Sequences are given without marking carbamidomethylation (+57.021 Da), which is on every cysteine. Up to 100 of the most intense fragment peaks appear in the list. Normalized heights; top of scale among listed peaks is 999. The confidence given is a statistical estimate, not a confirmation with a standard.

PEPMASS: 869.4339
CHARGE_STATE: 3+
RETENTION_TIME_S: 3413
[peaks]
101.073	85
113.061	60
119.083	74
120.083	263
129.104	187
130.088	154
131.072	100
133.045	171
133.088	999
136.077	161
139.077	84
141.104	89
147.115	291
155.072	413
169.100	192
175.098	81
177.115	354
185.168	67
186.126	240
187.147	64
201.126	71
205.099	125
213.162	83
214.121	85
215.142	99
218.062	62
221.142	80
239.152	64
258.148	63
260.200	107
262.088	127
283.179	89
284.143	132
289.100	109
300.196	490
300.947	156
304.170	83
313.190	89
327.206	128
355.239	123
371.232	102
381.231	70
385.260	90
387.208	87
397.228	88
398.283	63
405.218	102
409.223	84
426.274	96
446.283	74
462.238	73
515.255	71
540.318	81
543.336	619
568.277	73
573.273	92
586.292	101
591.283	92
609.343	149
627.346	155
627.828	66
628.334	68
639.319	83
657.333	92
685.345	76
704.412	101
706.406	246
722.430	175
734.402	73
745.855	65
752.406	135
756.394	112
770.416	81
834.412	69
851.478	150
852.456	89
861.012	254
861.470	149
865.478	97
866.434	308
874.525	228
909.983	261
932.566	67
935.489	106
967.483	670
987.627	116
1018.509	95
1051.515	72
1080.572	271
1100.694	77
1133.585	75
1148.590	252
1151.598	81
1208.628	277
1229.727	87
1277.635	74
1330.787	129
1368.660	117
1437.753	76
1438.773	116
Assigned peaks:
y1: 147.115
y2: 260.200
y3: 446.283
y4: 543.336
y5: 706.406
y6: 866.434
y7: 967.483
y8: 1080.572
y9: 1151.598
y10: 1208.628
y11: 1368.660
b2: 205.099
b3: 304.170
b4: 405.218
b5: 462.238
y1-H2O: 129.104
y1-NH3: 130.088
y9-H2O: 1133.585
b4-H2O: 387.208
b11-H2O: 1018.509
internal-GVT: 258.148
internal-M(+15.99)GG: 262.088
internal-CGA: 289.100
internal-VTGL: 371.232
internal-PWI: 397.228
immonium F: 120.083
immonium C(cam): 133.045
immonium Y: 136.077
Match: FGVTGLSM(+15.99)GGITTCGALTCYPWIK (confident)
Mods: oxidation on M8; Theoretical neutral mass: 2605.2379 Da; Mass error: +16.1 ppm; Bonds covered: 15 of 23; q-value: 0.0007; Protein: Prolyl oligopeptidase family serine peptidase (RAK27_17360, A0AAW9K6V8); Order not shown by the fragments: F1-G2, L6-T13

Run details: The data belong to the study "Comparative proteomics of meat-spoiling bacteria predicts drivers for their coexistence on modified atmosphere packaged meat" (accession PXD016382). Experimental condition: material: bacterial cells; medium: meat simulation medium; time: exponential growth phase. Digested with trypsin. Mass spectrometer: Q Exactive HF-X. Fragmentation method: HCD.